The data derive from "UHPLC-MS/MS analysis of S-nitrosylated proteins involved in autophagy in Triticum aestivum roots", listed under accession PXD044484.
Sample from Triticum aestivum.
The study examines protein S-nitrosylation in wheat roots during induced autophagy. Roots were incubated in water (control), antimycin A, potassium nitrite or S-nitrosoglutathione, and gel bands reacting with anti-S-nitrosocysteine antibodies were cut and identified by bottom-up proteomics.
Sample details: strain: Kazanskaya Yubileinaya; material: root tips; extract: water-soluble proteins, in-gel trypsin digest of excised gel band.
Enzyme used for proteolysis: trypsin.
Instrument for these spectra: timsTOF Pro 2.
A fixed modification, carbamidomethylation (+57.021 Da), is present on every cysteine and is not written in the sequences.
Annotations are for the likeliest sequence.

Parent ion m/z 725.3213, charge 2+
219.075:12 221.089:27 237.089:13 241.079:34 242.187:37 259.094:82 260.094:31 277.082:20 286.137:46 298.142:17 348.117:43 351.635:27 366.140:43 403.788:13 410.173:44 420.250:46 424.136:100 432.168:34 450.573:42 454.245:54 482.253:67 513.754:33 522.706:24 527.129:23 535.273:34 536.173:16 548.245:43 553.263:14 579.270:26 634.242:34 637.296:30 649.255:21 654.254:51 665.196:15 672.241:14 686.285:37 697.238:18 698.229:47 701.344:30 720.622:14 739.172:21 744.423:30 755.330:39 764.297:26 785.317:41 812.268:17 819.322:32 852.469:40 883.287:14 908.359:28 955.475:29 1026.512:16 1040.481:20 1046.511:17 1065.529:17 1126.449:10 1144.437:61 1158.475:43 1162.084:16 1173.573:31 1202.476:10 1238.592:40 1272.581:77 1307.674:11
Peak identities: 424.136 (y3 +M[+15.9949]EE), 697.238 (y6 +SDA), 812.268 (y7 +D), 883.287 (y8 +A), 242.187 (b2 +LK), 955.475 (b9), 1026.512 (b10 +A), 513.754 (b10++), 259.094 (y2-H2O), 1238.592 (b12-CH4SO)
Top hit: LKPEVADSDAM[+15.9949]EE
Match confidence: 0.99
Mods: oxidation on M11; Formula: C59H96N14O26S; Matched intensity: 19%; Neutral mass: 1448.628 Da